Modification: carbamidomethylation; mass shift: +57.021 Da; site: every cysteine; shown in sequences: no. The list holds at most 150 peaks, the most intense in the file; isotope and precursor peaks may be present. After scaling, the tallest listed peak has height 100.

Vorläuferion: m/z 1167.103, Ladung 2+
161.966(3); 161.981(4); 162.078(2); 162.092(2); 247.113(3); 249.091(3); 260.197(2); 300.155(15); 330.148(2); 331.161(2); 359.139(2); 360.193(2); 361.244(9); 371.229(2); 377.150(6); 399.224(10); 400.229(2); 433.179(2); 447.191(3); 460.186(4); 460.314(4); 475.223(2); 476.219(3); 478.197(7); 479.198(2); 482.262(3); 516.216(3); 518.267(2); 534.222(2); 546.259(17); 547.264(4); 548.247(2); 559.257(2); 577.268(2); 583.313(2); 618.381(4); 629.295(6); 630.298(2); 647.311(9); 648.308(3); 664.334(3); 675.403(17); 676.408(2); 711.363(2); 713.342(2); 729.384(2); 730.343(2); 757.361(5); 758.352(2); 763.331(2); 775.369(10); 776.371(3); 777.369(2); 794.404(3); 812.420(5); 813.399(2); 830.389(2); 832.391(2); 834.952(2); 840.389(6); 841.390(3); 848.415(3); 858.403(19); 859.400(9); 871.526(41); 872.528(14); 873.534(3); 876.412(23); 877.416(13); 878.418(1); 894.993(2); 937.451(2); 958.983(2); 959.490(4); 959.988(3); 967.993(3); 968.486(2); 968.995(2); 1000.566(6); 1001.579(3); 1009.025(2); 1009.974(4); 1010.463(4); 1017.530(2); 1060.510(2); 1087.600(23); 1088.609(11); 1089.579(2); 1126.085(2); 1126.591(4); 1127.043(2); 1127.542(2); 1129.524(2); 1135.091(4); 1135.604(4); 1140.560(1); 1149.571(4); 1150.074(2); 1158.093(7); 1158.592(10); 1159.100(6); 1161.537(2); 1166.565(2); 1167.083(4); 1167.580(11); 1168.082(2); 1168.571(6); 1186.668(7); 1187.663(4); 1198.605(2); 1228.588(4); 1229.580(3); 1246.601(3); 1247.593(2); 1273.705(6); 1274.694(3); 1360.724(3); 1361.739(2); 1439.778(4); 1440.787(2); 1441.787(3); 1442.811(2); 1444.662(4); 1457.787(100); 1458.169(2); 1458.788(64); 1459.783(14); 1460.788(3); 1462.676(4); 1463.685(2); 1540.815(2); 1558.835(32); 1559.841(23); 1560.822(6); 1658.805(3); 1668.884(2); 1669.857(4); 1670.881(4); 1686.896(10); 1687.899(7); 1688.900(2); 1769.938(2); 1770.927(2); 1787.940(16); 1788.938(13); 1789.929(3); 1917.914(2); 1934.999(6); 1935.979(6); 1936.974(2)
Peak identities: 260.197 y2 +IK | 361.244 y3 +T | 460.314 y4 +V | 618.381 y6 +GT | 675.403 y7 +G | 871.526 y9 +PV | 1000.566 y10 +E | 1087.600 y11 +S | 1186.668 y12 +V | 1273.705 y13 +S | 1457.787 y15 +P[+15.9949]A | 1558.835 y16 +T | 1686.896 y17 +Q | 1787.940 y18 +T | 1934.999 y19 +M[+15.9949] | 967.993 y19++ | 1017.530 y20++ +V | 300.155 b3 +ADI | 399.224 b4 +V | 546.259 b5 +M[+15.9949] | 647.311 b6 +T | 775.369 b7 +Q | 876.412 b8 +T | 1060.510 b10 +P[+15.9949]A | 1246.601 b12 +SV | 1462.676 b14 +SE | 1658.805 b16 +PV | 1439.778 y15-H2O | 1540.815 y16-H2O | 1668.884 y17-H2O | 1669.857 y17-NH3 | 834.952 y17-H2O++ | 1769.938 y18-H2O | 958.983 y19-H2O++ | 959.490 y19-NH3++ | 1009.025 y20-NH3++ | 482.262 b5-CH4SO | 583.313 b6-CH4SO | 629.295 b6-H2O | 711.363 b7-CH4SO | 757.361 b7-H2O | 812.420 b8-CH4SO | 858.403 b8-H2O | 1129.524 b11-H2O | 1228.588 b12-H2O | 1444.662 b14-H2O | 371.229 a4 | 518.267 a5 | 848.415 a8 | 1158.093 prec-H2O++ | 247.113 internal VM[+15.9949] | 249.091 internal M[+15.9949]T | 331.161 internal TQT | 359.139 internal M[+15.9949]TQ-H2O | 360.193 internal IVM[+15.9949] | 377.150 internal M[+15.9949]TQ | 475.223 internal DIVM[+15.9949] | 476.219 internal VM[+15.9949]TQ | 478.197 internal M[+15.9949]TQT | 400.229 b4 isotope | 479.198 internal M[+15.9949]TQT isotope | 547.264 b5 isotope | 630.298 b6-H2O isotope | 676.408 y7 isotope | 776.371 b7 isotope | 777.369 b7 2nd isotope | 859.400 b8-H2O isotope | 872.528 y9 isotope | 873.534 y9 2nd isotope | 877.416 b8 isotope | 878.418 b8 2nd isotope | 959.988 y19-NH3++ isotope | 968.486 y19++ isotope | 968.995 y19++ 2nd isotope | 1088.609 y11 isotope | 1158.592 prec-H2O++ isotope | 1159.100 prec-H2O++ 2nd isotope | 1187.663 y12 isotope | 1229.580 b12-H2O isotope | 1440.787 y15-H2O isotope | 1441.787 y15-H2O 2nd isotope | 1458.788 y15 isotope | 1459.783 y15 2nd isotope | 1460.788 y15 3rd isotope | 1463.685 b14 isotope | 1559.841 y16 isotope | 1687.899 y17 isotope | 1688.900 y17 2nd isotope | 1770.927 y18-H2O isotope | 1788.938 y18 isotope | 1789.929 y18 2nd isotope
Best hit: ADIVM[+15.9949]TQTP[+15.9949]ASVSEPVGGTVTIK
Estimated probability: 65%

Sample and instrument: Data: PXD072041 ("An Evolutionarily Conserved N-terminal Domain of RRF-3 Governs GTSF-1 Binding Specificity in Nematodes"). The study covers Caenorhabditis briggsae and Pristionchus pacificus. The sample: material: whole animals (gravid adults); genotype: wild type; treatment: IgG control (rabbit IgG); time: adult; extract: immunoprecipitation. The protein sample was treated with trypsin for digestion. The spectra come from Q Exactive Plus, and fragmentation was by HCD.